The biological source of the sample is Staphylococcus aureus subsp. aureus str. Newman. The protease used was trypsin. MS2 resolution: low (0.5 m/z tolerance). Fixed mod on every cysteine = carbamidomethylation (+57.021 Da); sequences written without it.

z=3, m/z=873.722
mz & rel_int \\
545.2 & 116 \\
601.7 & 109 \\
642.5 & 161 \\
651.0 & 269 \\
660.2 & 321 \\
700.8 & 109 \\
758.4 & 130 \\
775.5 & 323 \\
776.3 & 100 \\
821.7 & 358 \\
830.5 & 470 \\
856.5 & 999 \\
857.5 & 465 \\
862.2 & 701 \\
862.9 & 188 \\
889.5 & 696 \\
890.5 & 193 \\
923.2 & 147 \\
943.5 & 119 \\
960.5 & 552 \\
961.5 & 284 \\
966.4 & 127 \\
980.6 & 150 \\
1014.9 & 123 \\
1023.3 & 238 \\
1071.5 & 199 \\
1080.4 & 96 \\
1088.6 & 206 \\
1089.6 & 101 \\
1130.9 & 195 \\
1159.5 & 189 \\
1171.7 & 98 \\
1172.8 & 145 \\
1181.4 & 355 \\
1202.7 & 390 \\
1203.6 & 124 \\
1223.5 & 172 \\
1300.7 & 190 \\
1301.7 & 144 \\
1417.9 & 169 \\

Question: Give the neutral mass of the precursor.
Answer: 2618.144 Da, where the mass equals 3 times (m/z − 1.00728).

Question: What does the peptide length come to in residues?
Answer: 23 residues.

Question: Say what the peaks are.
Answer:
642.5  y(11)-H2O(2+) or y(5)-H2O
651.0  b(12)-H2O(2+)
660.2  b(12)(2+)
758.4  b(7)-H2O or y(6)-NH3
775.5  y(6)
821.7  b(15)-H2O(2+)
830.5  b(15)(2+)
889.5  y(7)
890.5  y(7) iso1
923.2  b(17)(2+)
943.5  y(8)-NH3
960.5  y(8)
961.5  y(8) iso1
966.4  y(17)(2+)
980.6  b(18)(2+)
1023.3  y(18)(2+)
1080.4  y(19)(2+)
1088.6  y(9)
1089.6  y(9) iso1
1130.9  y(20)(2+)
1171.7  b(11)-H2O
1181.4  y(21)(2+)
1202.7  y(10)
1203.6  y(10) iso1
1223.5  b(22)(2+)
1300.7  b(12)-H2O
1417.9  b(13)

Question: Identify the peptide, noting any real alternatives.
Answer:
1) EETTNNSVDKAEVNQANDDNQQR, probability 99%